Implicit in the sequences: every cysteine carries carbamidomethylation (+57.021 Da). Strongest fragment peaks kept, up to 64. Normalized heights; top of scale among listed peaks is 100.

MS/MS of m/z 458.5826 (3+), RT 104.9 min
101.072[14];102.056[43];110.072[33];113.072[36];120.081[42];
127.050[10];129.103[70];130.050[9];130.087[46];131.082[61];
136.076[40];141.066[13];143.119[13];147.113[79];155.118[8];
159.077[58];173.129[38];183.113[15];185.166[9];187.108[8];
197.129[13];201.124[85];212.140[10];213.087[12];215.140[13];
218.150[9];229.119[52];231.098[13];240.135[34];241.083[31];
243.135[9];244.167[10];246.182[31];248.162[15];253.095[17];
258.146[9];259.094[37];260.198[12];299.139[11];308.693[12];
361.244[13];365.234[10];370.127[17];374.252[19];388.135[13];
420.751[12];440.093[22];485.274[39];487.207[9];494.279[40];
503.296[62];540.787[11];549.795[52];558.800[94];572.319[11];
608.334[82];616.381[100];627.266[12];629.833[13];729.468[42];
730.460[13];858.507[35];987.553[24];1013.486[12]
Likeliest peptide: GTVEEEIIERAK
Match probability: 99%
Modified residues: none | Bonds covered: 10 of 11 | Taxon: Homo sapiens | Precursor neutral mass: 1372.726 Da
Peaks accounted for: 616.381 y5, 558.800 y9^2, 201.124 y2-17, 608.334 y10^2, 147.113 y1, 129.103 y1-18, 503.296 y4, 131.082 a2, 159.077 b2, 549.795 y9-18^2, 229.119 int(VE), 130.087 y1-17, 102.056 imm E, 729.468 y6, 494.279 y8^2, 259.094 int(EE), 858.507 y7, 240.135 b3-18, 241.083 int(EE-18), 987.553 y8, 374.252 y3, 370.127 int(EEE-18), 141.066 b2-18, 388.135 int(EEE), 231.098 int(EE-28), 215.140 int(EI-28), 308.693 y5^2, 420.751 y7-18^2, 627.266 b6-18, 365.234 y6^2, 218.150 y2, 487.207 int(VEEE), 243.135 int(EI), 258.146 b3

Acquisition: The specimen is from Homo sapiens. Recorded for this sample: material: colorectal tissue, microdissected cells (FFPE); clinical group: adenoma. The peptides result from digestion with trypsin. Note that fragmentation was by HCD.